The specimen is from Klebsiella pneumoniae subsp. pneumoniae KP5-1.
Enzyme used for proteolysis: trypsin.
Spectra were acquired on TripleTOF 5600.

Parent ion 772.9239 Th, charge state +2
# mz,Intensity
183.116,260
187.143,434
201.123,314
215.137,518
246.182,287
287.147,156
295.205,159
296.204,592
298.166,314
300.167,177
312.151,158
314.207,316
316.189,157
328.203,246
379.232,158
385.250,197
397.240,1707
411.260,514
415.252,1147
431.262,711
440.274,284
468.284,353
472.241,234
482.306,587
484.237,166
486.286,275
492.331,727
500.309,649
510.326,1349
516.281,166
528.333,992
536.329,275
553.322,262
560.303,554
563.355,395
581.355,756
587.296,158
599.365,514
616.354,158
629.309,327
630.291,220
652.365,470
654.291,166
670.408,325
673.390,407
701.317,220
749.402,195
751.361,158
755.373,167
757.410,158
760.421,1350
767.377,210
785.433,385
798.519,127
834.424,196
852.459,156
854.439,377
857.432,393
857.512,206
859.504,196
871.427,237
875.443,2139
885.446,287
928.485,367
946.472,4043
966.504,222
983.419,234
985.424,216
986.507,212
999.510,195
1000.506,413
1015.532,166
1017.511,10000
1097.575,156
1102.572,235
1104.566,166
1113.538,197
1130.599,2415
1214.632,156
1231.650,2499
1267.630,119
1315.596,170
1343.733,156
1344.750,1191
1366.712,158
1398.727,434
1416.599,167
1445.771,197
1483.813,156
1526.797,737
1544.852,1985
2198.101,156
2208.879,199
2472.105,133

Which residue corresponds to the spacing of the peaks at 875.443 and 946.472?
Gap of 71.029 observed, consistent with residue mass 71.037 for alanine (A).

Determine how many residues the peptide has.
Residue count: 15.

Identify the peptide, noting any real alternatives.
#1 VTITIAADSIENAVK: secure, 99%

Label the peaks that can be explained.
* 183.116 = b2-H2O
* 187.143 = internal TI-CO
* 201.123 = b2
* 215.137 = internal TI
* 246.182 = y2
* 296.204 = b3-H2O
* 314.207 = b3
* 316.189 = internal TIT
* 397.240 = b4-H2O
* 415.252 = b4
* 431.262 = y4
* 510.326 = b5-H2O
* 528.333 = b5
* 560.303 = y5
* 581.355 = b6-H2O
* 599.365 = b6
* 670.408 = b7
* 673.390 = y6
* 760.421 = y7
* 785.433 = b8
* 854.439 = b9-H2O
* 857.432 = y8-H2O
* 875.443 = y8
* 928.485 = y9-H2O
* 946.472 = y9
* 999.510 = y10-H2O
* 1000.506 = y10-NH3
* 1017.511 = y10
* 1113.538 = y11-NH3
* 1130.599 = y11
* 1214.632 = y12-NH3
* 1231.650 = y12
* 1344.750 = y13
* 1398.727 = b14
* 1445.771 = y14
* 1544.852 = p

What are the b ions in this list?
b2, b3, b4, b5, b6, b7, b8 and b14.

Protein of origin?
Trigger factor (tig, A6T5H9), residues 15 to 29.